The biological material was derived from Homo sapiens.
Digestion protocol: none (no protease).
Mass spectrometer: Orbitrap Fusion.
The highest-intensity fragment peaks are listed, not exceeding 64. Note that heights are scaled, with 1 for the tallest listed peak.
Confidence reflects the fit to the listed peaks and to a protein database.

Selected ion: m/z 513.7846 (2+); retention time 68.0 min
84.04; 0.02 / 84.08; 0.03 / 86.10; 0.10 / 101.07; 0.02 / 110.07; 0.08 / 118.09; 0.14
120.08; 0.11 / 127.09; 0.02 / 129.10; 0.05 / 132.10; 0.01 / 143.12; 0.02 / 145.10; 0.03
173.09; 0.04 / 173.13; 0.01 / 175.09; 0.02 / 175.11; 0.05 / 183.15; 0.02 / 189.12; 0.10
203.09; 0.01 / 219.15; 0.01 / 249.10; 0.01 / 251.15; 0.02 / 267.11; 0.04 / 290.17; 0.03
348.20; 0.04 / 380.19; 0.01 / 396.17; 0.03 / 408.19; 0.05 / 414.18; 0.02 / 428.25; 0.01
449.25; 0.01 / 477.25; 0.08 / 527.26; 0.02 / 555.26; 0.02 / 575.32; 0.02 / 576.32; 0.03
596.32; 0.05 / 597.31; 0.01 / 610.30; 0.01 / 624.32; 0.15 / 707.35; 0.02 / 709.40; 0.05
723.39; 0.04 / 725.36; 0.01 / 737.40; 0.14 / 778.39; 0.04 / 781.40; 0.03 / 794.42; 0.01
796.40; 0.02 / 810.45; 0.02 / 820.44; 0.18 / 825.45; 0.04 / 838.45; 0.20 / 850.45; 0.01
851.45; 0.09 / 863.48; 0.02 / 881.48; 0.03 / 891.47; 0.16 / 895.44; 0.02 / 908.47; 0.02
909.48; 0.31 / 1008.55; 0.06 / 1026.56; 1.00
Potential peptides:
- PLHEFITAV: 0.99
PTMs: none
Theoretical neutral mass: 1025.5546 Da
Mass error: +0.1 ppm
Matched intensity: 79%
Backbone bonds with an ion: 6 of 8
Protein match: Condensin-2 complex subunit G2 (NCAPG2, Q86XI2)
Position in protein: 986-994
Observed mass: 1025.555 Da
Residues the ladder does not order: P1-H3
Annotated peaks:
  1026.56 prec
  909.48 b8
  838.45 b7
  820.44 b7-H2O
  891.47 b8-H2O
  624.32 b5
  118.09 y1
  737.40 b6
  120.08 immonium F
  86.10 immonium L/I
  189.12 y2
  477.25 b4
  110.07 immonium H
  596.32 a5
  709.40 a6
  173.09 int. TA
  348.20 b3
  267.11 int. HE
  290.17 y3
  145.10 int. TA-CO
  396.17 int. HEF-H2O
  414.18 int. HEF
  527.26 int. LHEF
  84.04 immonium E-H2O
  810.45 a7
  183.15 a2
  251.15 int. LH
  380.19 int. LHE
  249.10 int. HE-H2O
  449.25 a4